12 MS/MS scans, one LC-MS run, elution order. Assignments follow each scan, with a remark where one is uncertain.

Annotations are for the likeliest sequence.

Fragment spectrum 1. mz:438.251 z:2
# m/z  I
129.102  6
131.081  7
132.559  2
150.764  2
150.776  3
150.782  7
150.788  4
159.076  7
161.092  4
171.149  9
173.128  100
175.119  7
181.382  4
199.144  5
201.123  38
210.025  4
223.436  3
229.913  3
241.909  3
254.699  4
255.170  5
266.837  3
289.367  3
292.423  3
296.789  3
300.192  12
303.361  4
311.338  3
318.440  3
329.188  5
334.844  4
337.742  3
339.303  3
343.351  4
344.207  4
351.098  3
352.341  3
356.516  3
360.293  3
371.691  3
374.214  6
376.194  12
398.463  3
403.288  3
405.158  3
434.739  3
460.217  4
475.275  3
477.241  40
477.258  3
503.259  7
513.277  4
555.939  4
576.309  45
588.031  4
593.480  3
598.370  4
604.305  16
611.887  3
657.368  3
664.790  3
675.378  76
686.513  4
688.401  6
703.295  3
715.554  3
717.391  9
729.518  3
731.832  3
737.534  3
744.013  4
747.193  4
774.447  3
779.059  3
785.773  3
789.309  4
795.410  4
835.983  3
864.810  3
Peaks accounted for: y1 +R = 175.119, y4 +GGS = 376.194, y5 +T = 477.241, y6 +V = 576.309, y7 +V = 675.378, y8 +V = 774.447, b2 +TV = 201.123, b3 +V = 300.192, y5-17 = 460.217, y7-18 = 657.368, y7-18^2 = 329.188, a2 = 173.128, int(TG-28) = 131.081, int(TG) = 159.076, int(VV-28) = 171.149, int(VV) = 199.144
Putative peptide: TVVVTGGSR
Estimated probability: 0.99
Calculated monoisotopic mass: 874.4872 Da
Backbone bonds with an ion: 6 of 8
Order taken from the database: G6-S8

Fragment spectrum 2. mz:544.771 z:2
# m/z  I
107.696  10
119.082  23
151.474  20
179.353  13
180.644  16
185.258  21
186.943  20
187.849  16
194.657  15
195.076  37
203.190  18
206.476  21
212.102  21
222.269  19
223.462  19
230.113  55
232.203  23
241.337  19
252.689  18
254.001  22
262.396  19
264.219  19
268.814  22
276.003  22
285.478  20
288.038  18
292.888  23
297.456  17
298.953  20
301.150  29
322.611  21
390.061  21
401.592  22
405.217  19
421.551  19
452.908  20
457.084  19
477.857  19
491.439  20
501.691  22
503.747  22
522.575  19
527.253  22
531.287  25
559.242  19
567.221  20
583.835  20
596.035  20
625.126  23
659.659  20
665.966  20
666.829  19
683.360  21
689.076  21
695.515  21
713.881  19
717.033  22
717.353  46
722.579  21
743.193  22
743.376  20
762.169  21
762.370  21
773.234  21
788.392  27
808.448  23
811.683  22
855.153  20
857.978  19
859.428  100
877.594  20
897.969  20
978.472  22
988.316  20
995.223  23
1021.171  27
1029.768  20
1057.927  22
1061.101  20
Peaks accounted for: y5 = 531.287, y7 +AD = 717.353, y8 +A = 788.392, y9 +A = 859.428, b2 +TQ = 230.113, b3 +A = 301.150, b2-18 = 212.102
Putative peptide: TQAAADVAEGR
Estimated probability: 0.90
Calculated monoisotopic mass: 1087.5258 Da
Backbone bonds with an ion: 4 of 10
Order taken from the database: T1-Q2, A5-D6, V7-R11

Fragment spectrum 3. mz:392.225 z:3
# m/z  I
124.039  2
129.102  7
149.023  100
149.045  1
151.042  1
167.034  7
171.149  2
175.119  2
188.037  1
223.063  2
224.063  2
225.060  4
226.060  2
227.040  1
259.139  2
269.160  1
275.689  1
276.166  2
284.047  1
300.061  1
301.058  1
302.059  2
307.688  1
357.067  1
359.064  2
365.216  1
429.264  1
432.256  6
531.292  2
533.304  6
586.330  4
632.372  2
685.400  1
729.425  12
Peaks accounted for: y1 +R = 175.119, y2 +T = 276.166, y4 +GV = 432.256, y5 +T = 533.304, y6 +V = 632.372, y7 +P = 729.425, y7^2 = 365.216, y8^2 +K = 429.264, y10^2 +GM[Oxidation] = 531.292, y2-17 = 259.139, y6-18^2 = 307.688
Putative peptide: LGM[Oxidation]KPVTGVTR
Estimated probability: 0.99
Calculated monoisotopic mass: 1173.6540 Da
Backbone bonds with an ion: 8 of 10
Order taken from the database: G2-M3, G8-V9

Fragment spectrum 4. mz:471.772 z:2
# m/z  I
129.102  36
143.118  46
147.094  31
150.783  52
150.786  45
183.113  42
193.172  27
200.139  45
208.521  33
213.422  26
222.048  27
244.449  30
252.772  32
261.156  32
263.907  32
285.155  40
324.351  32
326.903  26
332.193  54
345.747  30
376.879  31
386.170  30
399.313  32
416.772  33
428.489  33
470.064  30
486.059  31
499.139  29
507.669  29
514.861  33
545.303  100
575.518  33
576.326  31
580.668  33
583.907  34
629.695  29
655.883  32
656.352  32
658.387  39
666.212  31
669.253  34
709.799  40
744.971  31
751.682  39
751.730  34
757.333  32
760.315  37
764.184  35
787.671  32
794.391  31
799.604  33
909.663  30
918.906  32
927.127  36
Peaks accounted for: y2 +NK = 261.156, y3 +A = 332.193, y6 +AAA = 545.303, y7 +I = 658.387, b3 +VAN = 285.155, y1-18 = 129.102, a2 = 143.118
Putative peptide: VANIAAAANK
Estimated probability: 0.80
Also possible: AAAAIAAANAK (prob. 0.10)
The evidence is split between these peptides.

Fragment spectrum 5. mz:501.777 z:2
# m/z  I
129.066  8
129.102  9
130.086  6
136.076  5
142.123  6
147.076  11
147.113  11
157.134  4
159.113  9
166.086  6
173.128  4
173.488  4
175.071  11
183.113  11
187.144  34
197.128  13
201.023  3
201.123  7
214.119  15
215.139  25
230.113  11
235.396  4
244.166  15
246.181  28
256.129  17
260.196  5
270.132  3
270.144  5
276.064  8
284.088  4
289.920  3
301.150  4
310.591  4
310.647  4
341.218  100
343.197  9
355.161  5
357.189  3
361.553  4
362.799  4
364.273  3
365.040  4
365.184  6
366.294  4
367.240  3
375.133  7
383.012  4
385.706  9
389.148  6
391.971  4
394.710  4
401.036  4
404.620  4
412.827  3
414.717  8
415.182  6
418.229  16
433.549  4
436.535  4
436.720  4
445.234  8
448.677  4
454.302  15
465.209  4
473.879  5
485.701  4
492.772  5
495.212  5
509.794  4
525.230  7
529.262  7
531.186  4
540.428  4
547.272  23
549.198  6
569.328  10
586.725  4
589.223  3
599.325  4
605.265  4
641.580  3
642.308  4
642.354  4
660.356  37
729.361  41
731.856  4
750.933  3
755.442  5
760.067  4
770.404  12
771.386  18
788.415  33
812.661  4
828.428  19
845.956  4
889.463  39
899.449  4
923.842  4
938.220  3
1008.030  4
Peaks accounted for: y1 +K = 147.113, y2 +V = 246.181, y4 +GD = 418.229, y5 +E = 547.272, y6 +L = 660.356, y7 +Q = 788.415, y7^2 = 394.710, y8 +T = 889.463, y8^2 = 445.234, b2 +IT = 215.139, b3 +Q = 343.197, y1-18 = 129.102, y1-17 = 130.086, y5-18 = 529.262, y7-18 = 770.404, y7-17 = 771.386, y7-18^2 = 385.706, y8-17^2 = 436.720, b2-18 = 197.128, a2 = 187.144, precursor-18^2 = 492.772, int(LEGD) = 415.182
Putative peptide: ITQLEGDVK
Estimated probability: 0.99
Calculated monoisotopic mass: 1001.5393 Da
Backbone bonds with an ion: 7 of 8
Order taken from the database: G6-D7

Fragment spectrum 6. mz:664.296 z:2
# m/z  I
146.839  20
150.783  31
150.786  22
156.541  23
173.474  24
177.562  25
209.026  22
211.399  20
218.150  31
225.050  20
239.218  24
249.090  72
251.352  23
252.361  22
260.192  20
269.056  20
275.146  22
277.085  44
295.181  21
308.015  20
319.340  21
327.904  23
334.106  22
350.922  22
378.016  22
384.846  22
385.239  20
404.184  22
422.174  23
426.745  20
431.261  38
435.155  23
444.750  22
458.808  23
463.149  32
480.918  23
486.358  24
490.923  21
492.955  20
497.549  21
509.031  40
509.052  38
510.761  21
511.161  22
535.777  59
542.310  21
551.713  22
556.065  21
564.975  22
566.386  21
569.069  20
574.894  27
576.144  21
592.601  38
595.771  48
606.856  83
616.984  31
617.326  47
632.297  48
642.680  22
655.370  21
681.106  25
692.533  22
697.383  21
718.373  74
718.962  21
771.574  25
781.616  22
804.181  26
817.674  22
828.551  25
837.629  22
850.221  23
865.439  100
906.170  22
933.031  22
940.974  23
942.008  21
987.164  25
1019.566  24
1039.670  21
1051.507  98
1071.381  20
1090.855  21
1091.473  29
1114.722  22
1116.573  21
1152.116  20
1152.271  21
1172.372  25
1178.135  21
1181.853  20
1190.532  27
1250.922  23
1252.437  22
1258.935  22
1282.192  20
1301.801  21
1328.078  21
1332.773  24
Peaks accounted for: y2 +AK = 218.150, y4 +NV = 431.261, y6 +AD = 617.326, y7 +T = 718.373, y8 +F = 865.439, y10 +GE = 1051.507, b2 +M[Oxidation]E = 277.085, b3 +G = 334.106, b4 +E = 463.149, a2 = 249.090, a4 = 435.155, precursor-64^2 = 632.297
Putative peptide: M[Oxidation]EGEFTADNVAK
Estimated probability: 0.99
Calculated monoisotopic mass: 1326.5762 Da
Backbone bonds with an ion: 7 of 11
Order taken from the database: M1-E2, A7-D8, N9-V10, A11-K12

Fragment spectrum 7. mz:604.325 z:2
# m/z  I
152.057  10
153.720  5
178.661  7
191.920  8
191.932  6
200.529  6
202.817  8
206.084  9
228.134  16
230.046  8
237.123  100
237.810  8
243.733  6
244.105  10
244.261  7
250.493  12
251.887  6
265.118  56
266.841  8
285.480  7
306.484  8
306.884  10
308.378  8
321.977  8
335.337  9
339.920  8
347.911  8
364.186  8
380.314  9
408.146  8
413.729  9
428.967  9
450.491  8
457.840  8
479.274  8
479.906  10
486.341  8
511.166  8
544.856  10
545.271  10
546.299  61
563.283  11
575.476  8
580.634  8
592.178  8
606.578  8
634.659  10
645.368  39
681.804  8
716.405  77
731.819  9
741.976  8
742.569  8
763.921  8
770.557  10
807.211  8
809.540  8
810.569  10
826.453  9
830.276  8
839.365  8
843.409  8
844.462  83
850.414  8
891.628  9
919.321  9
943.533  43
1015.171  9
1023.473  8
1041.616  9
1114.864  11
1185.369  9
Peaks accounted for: y5 = 546.299, y6 +V = 645.368, y7 +A = 716.405, y8 +Q = 844.462, y9 +V = 943.533, b2 +TY = 265.118, b3 +V = 364.186, b5 +QA = 563.283, y8-18 = 826.453, y8-18^2 = 413.729, b5-18 = 545.271, a2 = 237.123, int(VQ) = 228.134
Putative peptide: TYVQAVGQVSR
Estimated probability: 0.99
Calculated monoisotopic mass: 1206.6357 Da
Backbone bonds with an ion: 5 of 10
Order taken from the database: T1-Y2, G7-R11

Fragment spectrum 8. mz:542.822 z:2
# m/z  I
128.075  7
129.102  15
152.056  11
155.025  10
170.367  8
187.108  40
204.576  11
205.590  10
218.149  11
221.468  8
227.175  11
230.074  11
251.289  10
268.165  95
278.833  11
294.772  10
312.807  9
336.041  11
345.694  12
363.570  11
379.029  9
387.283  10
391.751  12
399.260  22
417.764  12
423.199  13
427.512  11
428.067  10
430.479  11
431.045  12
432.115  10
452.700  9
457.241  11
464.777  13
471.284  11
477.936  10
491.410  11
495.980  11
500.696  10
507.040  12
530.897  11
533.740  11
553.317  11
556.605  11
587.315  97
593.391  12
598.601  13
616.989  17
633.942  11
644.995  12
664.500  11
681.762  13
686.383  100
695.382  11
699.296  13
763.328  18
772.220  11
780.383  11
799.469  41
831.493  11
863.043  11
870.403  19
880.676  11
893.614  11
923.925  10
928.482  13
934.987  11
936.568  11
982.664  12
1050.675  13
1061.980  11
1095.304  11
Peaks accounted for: y2 +AK = 218.149, y7 = 587.315, y8 +V = 686.383, y9 +L = 799.469, b4 = 399.260, y1-18 = 129.102, b3-18 = 268.165
Putative peptide: ATLLVGGPGTAK
Estimated probability: 0.90
Calculated monoisotopic mass: 1083.6288 Da
Backbone bonds with an ion: 4 of 11
Order taken from the database: A1-L3, G6-T10, A11-K12

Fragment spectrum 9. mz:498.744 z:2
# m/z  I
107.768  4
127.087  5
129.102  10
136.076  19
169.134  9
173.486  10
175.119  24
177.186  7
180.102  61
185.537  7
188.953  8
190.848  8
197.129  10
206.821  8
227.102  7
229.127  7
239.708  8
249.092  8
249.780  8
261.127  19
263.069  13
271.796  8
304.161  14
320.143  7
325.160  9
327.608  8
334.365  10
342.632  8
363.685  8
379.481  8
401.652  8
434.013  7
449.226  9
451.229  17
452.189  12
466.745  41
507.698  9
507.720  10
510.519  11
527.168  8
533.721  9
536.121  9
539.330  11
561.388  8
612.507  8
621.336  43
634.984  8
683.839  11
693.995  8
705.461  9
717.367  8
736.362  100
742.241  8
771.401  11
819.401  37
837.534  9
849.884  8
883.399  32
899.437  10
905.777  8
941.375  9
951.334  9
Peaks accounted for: y1 +R = 175.119, y2 +E = 304.161, y3 +F = 451.229, y5 +GL = 621.336, y6 +D = 736.362, y7 +M[Oxidation] = 883.399, b2 +IM[Oxidation] = 261.127, y7-64 = 819.401, b2-64 = 197.129, precursor-64^2 = 466.745
Putative peptide: IM[Oxidation]DGLFER
Estimated probability: 0.99
Calculated monoisotopic mass: 995.4746 Da
Backbone bonds with an ion: 6 of 7
Order taken from the database: G4-L5

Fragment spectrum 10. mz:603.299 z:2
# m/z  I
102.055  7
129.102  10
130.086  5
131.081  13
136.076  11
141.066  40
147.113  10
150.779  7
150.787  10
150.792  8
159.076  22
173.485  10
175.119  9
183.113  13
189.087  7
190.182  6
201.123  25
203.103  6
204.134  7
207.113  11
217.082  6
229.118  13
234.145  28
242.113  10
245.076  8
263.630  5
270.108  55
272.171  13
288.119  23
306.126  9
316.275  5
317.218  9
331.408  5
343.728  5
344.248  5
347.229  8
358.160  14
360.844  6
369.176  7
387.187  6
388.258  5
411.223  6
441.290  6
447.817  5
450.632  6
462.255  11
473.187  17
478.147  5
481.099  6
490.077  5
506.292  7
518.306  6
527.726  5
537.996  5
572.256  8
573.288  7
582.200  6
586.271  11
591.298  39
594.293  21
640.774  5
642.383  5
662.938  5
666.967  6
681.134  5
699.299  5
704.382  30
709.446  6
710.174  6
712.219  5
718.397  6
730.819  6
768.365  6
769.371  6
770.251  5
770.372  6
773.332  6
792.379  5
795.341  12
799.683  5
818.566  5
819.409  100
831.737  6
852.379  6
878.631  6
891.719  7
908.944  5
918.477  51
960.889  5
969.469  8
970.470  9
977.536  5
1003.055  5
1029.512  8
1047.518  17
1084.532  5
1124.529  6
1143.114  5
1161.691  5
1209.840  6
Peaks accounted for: y1 +K = 147.113, y2 +S = 234.145, y3 +I = 347.229, y4 +D = 462.255, y5 +E = 591.298, y6 +I = 704.382, y7 +D = 819.409, y8 +V = 918.477, y9 +E = 1047.518, b2 +GT = 159.076, b3 +E = 288.119, b4 +V = 387.187, y1-18 = 129.102, y1-17 = 130.086, y5-18 = 573.288, y9-18 = 1029.512, b2-18 = 141.066, b3-18 = 270.108, b4-18 = 369.176, a2 = 131.081, precursor-18^2 = 594.293, int(IS-18) = 183.113, int(IS) = 201.123, int(ED-28) = 217.082, int(EV) = 229.118, int(ED) = 245.076, int(DIE) = 358.160, int(DIED) = 473.187, imm(E) = 102.055
Putative peptide: GTEVDIEDISK
Estimated probability: 0.99
Calculated monoisotopic mass: 1204.5823 Da
Backbone bonds with an ion: 9 of 10
Order taken from the database: G1-T2

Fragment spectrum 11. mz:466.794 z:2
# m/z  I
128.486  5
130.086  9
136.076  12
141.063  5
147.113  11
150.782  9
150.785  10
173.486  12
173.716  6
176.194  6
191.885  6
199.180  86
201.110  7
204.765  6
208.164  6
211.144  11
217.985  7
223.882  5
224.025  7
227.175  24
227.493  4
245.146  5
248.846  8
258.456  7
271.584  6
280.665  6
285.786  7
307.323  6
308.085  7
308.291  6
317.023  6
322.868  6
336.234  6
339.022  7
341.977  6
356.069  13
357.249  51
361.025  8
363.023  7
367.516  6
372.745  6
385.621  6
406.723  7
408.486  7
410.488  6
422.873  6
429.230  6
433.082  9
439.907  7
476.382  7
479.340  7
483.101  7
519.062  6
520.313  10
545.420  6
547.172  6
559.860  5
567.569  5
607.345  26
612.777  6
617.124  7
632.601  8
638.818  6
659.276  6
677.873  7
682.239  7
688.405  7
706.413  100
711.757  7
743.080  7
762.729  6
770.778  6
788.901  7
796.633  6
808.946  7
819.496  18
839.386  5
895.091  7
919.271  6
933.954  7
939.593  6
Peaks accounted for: y1 +K = 147.113, y3 +PI = 357.249, y4 +Y = 520.313, y5 +S = 607.345, y6 +V = 706.413, y7 +I = 819.496, b2 +LI = 227.175, y1-17 = 130.086, y6-18 = 688.405, a2 = 199.180, int(PI) = 211.144, imm(Y) = 136.076
Putative peptide: LIVSYPIK
Estimated probability: 0.99
Calculated monoisotopic mass: 931.5743 Da
Backbone bonds with an ion: 6 of 7
Order taken from the database: P6-I7

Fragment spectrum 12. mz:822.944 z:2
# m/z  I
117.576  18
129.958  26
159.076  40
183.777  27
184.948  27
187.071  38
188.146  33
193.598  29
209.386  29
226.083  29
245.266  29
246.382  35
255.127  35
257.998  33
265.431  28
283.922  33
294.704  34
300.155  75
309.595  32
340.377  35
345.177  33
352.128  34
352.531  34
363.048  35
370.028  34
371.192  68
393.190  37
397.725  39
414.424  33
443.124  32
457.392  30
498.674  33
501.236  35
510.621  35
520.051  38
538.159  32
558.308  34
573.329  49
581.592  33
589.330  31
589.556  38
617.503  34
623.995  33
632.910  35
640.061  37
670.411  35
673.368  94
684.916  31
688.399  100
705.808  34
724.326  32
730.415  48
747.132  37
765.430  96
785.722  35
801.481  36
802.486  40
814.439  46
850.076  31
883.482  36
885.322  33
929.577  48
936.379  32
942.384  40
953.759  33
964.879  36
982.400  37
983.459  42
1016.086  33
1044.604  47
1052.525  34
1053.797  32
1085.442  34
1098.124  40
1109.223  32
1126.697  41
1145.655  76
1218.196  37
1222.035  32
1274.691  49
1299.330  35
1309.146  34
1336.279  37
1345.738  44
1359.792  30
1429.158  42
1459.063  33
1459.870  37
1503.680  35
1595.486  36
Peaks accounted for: y5 = 589.330, y6 +V = 688.399, y7 +I = 801.481, y8 +K = 929.577, y9 +D = 1044.604, y10 +T = 1145.655, y10^2 = 573.329, y11 +E = 1274.691, y12 +A = 1345.738, y12^2 = 673.368, y14^2 +AL = 765.430, b2 +DA = 187.071, b3 +L = 300.155, b4 +A = 371.192, a2 = 159.076, int(TDK) = 345.177
Putative peptide: DALAETDKIVLETAR
Estimated probability: 0.99
Calculated monoisotopic mass: 1643.8730 Da
Backbone bonds with an ion: 10 of 14
Order taken from the database: L11-R15

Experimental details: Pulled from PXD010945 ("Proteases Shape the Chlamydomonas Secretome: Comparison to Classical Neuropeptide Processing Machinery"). The analysed material came from Chlamydomonas reinhardtii. Soluble secretome of mating Chlamydomonas reinhardtii gametes (plus and minus mixed) was analysed to find proteases and cleaved extracellular matrix proteins such as pherophorins. Proteins were fractionated by SDS-PAGE gel slices and identified by LC-MS/MS. Runs are replicate secretome preparations without a comparison between conditions. The proteins had been digested by trypsin. For these measurements the instrument was Orbitrap Fusion.